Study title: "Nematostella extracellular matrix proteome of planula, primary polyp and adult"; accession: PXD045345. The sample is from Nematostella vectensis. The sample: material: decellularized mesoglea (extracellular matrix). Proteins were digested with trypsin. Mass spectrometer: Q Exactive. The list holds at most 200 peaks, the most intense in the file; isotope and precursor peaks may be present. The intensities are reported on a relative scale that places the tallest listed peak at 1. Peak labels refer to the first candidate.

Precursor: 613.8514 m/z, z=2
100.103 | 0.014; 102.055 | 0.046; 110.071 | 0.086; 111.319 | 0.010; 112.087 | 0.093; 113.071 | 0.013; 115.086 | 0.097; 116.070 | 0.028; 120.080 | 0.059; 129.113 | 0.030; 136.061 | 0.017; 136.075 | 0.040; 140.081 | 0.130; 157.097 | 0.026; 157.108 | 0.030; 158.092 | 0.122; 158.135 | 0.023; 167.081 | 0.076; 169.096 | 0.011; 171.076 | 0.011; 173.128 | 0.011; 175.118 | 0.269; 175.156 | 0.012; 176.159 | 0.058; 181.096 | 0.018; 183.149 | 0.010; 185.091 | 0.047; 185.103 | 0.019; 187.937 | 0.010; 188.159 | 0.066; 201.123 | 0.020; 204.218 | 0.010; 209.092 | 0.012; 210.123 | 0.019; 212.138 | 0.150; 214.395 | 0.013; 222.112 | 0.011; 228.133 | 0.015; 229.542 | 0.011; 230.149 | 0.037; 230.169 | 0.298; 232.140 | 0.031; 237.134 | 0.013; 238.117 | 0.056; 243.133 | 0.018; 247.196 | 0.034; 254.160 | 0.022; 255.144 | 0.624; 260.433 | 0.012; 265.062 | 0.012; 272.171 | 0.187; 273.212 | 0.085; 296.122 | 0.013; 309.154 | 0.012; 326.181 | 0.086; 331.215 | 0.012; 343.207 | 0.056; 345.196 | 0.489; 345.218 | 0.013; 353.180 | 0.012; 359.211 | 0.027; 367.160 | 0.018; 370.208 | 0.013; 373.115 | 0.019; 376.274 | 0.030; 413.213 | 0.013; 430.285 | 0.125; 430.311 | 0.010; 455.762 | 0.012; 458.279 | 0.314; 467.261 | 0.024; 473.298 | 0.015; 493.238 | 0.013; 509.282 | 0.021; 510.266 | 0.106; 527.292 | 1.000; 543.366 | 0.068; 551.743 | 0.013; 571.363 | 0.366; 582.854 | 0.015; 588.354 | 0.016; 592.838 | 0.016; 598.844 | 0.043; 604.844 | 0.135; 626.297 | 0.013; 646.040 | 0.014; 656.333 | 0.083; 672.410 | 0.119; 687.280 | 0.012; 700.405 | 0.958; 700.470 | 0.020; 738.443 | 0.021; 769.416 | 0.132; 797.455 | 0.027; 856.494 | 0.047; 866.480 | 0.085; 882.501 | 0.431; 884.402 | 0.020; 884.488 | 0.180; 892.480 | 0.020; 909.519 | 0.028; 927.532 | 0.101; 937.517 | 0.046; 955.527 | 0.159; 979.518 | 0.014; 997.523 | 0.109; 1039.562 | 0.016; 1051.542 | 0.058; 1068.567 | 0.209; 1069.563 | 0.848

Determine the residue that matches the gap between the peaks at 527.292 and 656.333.
The observed gap, 129.041, agrees with the residue mass of glutamate (E), 129.043.

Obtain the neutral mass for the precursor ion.
From (m/z − 1.00728) × 2 we get 1225.688 Da.

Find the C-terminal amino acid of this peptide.
That is arginine (R).

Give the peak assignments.
immonium E (102.055), immonium R-17 (112.087), immonium R (129.113), internal PS-28 (157.097), y1-18 (157.108), y1-17 (158.092), internal PS-18 (167.081), internal AP (169.096), y1 (175.118), internal PS (185.091), tag ion (230.169), internal LE (243.133), y2-18 (254.160), y2-17 (255.144), y2 (272.171), y3-17 (326.181), y3 (343.207), b1 (345.196), internal PSAP (353.180), y4-17 (413.213), a2 (430.285), b2 (458.279), y5-18 (509.282), y5-17 (510.266), y5 (527.292), a3 (543.366), b3 (571.363), p-18^2 (604.844), y6 (656.333), a4 (672.410), b4 (700.405), y7 (769.416), b5 (797.455), a6 (856.494), b6-18 (866.480), y8 (882.501), b6 (884.488), a7 (927.532), b7-18 (937.517), b7 (955.527)

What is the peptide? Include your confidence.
{"[TMT6plex]-DLLEPSAPR": "99%"}

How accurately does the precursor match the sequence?
The m/z calculates to 613.8507, so the error is +1.1 ppm.

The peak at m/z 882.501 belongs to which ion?
m/z 882.501 = y8; the last 8 residues (LLEPSAPR), charge 1+.